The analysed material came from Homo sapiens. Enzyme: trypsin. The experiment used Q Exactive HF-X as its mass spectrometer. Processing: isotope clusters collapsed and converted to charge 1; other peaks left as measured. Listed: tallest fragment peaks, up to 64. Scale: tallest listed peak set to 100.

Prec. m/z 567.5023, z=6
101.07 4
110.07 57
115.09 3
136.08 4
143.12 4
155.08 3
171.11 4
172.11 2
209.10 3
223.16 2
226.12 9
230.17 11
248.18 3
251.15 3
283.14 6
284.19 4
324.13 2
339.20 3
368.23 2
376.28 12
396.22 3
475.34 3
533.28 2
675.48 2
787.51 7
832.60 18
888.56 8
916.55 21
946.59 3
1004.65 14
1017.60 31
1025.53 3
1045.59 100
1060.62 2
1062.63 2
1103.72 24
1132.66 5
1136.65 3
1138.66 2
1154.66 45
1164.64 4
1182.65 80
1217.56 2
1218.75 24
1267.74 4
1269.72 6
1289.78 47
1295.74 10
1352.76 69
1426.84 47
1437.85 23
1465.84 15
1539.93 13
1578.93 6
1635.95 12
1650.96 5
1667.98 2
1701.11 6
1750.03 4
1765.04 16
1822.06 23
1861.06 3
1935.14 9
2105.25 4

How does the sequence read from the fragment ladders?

In neutral form, the 6+ precursor at m/z 567.5023 has a mass of 3398.970 Da.

The y ions, taken from the C-terminus, build up from water plus a proton (19.018):
y1 376.28: +357.26 = K(+229.16)
y2 475.34: +99.06 = V
y3 832.60: +357.26 = K(+229.16)
y5 1004.65: +172.05 = a gap that could be D + G
y6 1103.72: +99.07 = V
y7 1218.75: +115.03 = D
y8 1289.78: +71.03 = A
y9 1426.84: +137.06 = H
y10 1539.93: +113.09 = L/I
y11 1667.98: +128.05 = Q
y12 1765.04: +97.06 = P
y13 1822.06: +57.02 = G
y14 1935.14: +113.08 = L/I
y16 2105.25: +170.11 = a gap that could be A + V, or G + L/I
Spacing between the final y ion and MH+: 1294.73 = a stretch that the mass alone does not identify

Take a proton (1.007) as the start and read the b series from the N-terminus:
b 787.51: +786.50 = a stretch that the mass alone does not identify
b 916.55: +129.04 = E
b 1045.59: +129.04 = E
b 1182.65: +137.06 = H
b 1295.74: +113.09 = L/I
b 1352.76: +57.02 = G
b 1465.84: +113.08 = L/I
b 1578.93: +113.09 = L/I
b 1635.95: +57.02 = G
b 1861.06: +225.11 = a gap that could be P + Q

The steps fix <786.50>EEHLGLLGPQLHADV<172.05>K[TMT6plex]VK[TMT6plex], where a mass stands for residues that they leave open. I and L are not distinguished.

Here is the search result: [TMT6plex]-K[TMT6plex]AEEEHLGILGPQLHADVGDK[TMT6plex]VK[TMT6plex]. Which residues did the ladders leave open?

[TMT6plex]-K[TMT6plex]AE weighs 786.501, for the gap of 786.50.
GD weighs 172.048, for the gap of 172.05.
The peptide's calculated mass is 3398.970 Da.

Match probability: 99%
Peak assignments:
- 376.28: y1 +K[TMT6plex]
- 475.34: y2 +V
- 832.60: y3 +K[TMT6plex]
- 1004.65: y5 +GD
- 1103.72: y6 +V
- 1218.75: y7 +D
- 1289.78: y8 +A
- 1426.84: y9 +H
- 1539.93: y10 +L
- 1667.98: y11 +Q
- 1765.04: y12 +P
- 1822.06: y13 +G
- 1935.14: y14 +L
- 2105.25: y16 +GI
- 787.51: b3 +[TMT6plex]-K[TMT6plex]AE
- 916.55: b4 +E
- 1045.59: b5 +E
- 1182.65: b6 +H
- 1295.74: b7 +L
- 1352.76: b8 +G
- 1465.84: b9 +I
- 1578.93: b10 +L
- 1635.95: b11 +G
- 1861.06: b13 +PQ
- 1650.96: y11-NH3
- 1164.64: b6-H2O
- 888.56: a4
- 1017.60: a5
- 1154.66: a6
- 1267.74: a7
- 1437.85: a9
- 143.12: internal-LG-CO
- 155.08: internal-GP
- 171.11: internal-LG
- 209.10: internal-HA
- 223.16: internal-HL-CO
- 226.12: internal-PQ
- 251.15: internal-HL
- 283.14: internal-GPQ
- 324.13: internal-HAD
- 339.20: internal-PQL
- 396.22: internal-LGPQ
- 101.07: immonium Q
- 110.07: immonium H
- 230.17: whole tag